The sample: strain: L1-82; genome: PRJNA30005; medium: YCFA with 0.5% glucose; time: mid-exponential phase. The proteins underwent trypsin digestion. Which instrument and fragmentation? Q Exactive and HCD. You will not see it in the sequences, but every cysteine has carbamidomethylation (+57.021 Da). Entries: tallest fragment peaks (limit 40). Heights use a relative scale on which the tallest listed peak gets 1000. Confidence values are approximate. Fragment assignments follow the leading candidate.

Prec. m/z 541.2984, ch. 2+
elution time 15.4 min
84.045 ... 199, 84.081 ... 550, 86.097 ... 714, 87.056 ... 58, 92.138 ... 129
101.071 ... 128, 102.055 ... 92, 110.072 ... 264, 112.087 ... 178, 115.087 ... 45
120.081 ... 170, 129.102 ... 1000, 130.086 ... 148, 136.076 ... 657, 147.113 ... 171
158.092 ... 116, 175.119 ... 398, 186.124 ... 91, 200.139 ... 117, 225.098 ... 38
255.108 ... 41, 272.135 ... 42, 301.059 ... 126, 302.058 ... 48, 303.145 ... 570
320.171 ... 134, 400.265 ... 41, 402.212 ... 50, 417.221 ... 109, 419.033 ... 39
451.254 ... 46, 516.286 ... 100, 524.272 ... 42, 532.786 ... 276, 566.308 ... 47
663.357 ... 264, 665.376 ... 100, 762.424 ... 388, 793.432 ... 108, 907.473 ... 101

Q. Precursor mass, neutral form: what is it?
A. Take the m/z, subtract 1.00728, multiply what remains by 2, and you get 1080.582 Da.

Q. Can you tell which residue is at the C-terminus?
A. Arginine (R).

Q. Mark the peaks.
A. 136.076 imm. Y, 303.145 b2-NH3, 175.119 y1, 762.424 y6, 532.786 p-NH3++, 663.357 y5, 84.045 imm. Q-NH3, 112.087 imm. R-NH3, 120.081 imm. F, 320.171 b2, 101.071 imm. Q, 158.092 y1-NH3, 417.221 y3, 793.432 b6, 907.473 b7, 516.286 y4, 665.376 b5, 87.056 imm. N, 402.212 b3-NH3, 566.308 b4, 451.254 y7-NH3++, 272.135 y2-NH3

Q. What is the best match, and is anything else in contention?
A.
1) YRVFVQNR | 0.99

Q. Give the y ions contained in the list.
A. y1, y3, y4, y5 and y6.